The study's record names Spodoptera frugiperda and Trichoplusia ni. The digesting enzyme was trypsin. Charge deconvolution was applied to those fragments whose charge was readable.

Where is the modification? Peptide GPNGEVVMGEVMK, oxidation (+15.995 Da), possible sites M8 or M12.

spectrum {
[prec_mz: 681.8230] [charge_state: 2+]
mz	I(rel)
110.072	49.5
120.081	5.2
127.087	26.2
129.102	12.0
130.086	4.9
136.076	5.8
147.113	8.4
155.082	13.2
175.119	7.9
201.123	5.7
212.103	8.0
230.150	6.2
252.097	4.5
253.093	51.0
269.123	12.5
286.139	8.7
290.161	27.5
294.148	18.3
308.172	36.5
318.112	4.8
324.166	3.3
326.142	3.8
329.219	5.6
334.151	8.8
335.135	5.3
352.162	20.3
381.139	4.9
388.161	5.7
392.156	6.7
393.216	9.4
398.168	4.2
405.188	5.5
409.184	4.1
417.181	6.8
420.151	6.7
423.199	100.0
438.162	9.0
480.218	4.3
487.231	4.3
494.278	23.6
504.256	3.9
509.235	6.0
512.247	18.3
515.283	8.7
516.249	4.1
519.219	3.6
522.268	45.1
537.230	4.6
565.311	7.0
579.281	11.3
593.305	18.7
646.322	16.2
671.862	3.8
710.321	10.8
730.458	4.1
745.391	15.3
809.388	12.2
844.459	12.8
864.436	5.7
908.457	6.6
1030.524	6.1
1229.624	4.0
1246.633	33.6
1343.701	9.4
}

Modification site M12, peptide GPNGEVVMGEVM(ox)K. Ion(s) y2 at 294.148, y3 at 393.216 and y5 at 579.281: match for M12, no match for M8.

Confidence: very strong
What each peak is: 147.113 (y1); 294.148 (y2); 393.216 (y3); 579.281 (y5); 710.321 (y6); 809.388 (y7); 908.457 (y8); 155.082 (b2); 269.123 (b3); 326.142 (b4); 129.102 (y1-18); 130.086 (y1-17); 230.150 (y2-64); 329.219 (y3-64); 515.283 (y5-64); 646.322 (y6-64); 745.391 (y7-64); 844.459 (y8-64); 1030.524 (y10-64); 252.097 (b3-17); 438.162 (b5-17); 537.230 (b6-17); 127.087 (a2); 286.139 (GEV internal); 318.112 (MGE internal); 398.168 (PNGE internal); 417.181 (VMGE internal)